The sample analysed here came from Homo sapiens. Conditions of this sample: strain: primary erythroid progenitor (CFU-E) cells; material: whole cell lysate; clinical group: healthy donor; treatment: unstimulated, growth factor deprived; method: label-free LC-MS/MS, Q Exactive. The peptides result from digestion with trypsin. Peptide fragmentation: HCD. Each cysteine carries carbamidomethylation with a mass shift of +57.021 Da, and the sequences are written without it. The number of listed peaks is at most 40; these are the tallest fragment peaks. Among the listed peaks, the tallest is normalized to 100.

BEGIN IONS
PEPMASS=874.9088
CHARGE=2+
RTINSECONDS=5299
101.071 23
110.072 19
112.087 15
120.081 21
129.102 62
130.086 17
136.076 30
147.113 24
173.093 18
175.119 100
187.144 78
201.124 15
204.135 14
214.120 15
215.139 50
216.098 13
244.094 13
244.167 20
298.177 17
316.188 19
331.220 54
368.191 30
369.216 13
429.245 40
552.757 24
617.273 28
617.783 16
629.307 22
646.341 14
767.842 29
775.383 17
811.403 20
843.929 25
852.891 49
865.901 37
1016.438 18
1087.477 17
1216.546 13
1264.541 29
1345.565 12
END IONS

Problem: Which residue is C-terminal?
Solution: It is arginine (R).

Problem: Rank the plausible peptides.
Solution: TLTAEEAEEEWERR
ID confidence: 99%
Other contenders: none

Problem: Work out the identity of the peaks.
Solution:
imm. R-NH3	112.087
int TA	173.093
y1+	175.119
a2+	187.144
b2+	215.139
b3-H2O+	298.177
b3+	316.188
y2+	331.220
b4-H2O+	369.216
y8++	552.757
y9++	617.273
y4+	646.341
y12++	767.842
y5+	775.383
parent-H2O++	865.901
y7-NH3+	1016.438
y8-NH3+	1087.477
y10-NH3+	1345.565

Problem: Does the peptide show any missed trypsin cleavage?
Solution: Missed after R13; count 1.